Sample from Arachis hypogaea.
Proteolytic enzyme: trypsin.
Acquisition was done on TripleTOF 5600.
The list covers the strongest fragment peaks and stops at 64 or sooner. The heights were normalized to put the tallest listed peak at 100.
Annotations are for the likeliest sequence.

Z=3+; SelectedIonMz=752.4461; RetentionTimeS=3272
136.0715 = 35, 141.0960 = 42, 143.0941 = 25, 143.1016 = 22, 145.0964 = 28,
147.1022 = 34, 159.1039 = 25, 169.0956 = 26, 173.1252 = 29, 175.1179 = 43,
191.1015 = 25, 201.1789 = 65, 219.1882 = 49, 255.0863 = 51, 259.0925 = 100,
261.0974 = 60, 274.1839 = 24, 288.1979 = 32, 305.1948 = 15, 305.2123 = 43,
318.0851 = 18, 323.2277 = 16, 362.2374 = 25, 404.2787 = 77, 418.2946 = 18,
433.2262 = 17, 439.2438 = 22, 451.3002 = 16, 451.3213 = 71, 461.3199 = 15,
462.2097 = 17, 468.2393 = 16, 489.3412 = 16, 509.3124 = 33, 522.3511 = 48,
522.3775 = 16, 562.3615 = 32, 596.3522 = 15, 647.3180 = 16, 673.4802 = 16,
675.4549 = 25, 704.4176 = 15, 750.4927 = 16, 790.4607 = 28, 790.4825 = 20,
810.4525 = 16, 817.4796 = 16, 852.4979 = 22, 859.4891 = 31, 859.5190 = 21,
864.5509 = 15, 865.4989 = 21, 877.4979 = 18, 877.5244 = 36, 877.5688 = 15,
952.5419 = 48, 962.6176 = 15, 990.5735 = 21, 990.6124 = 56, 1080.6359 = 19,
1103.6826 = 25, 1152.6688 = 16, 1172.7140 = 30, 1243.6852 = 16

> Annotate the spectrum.
* 451.3213 = y1 +K[+304.2054]
* 522.3511 = y2 +A
* 865.4989 = y5 +DDL
* 952.5419 = y6 +S
* 1152.6688 = y8 +SL
* 404.2787 = b1 +[+304.2054]-V
* 562.3615 = b3 +GT
* 790.4607 = b5 +LD
* 877.4979 = b6 +S
* 990.5735 = b7 +L
* 1103.6826 = b8 +L
* 859.4891 = b6-H2O
* 305.2123 = cleaved tag

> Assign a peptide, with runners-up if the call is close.
[+304.2054]-VGTLDSLLSLSDDLAK[+304.2054] (99%)

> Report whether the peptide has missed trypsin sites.
It has none.

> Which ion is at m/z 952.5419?
The signal at m/z 952.5419 is annotated y6: the last 6 residues (SDDLAK), charge 1+.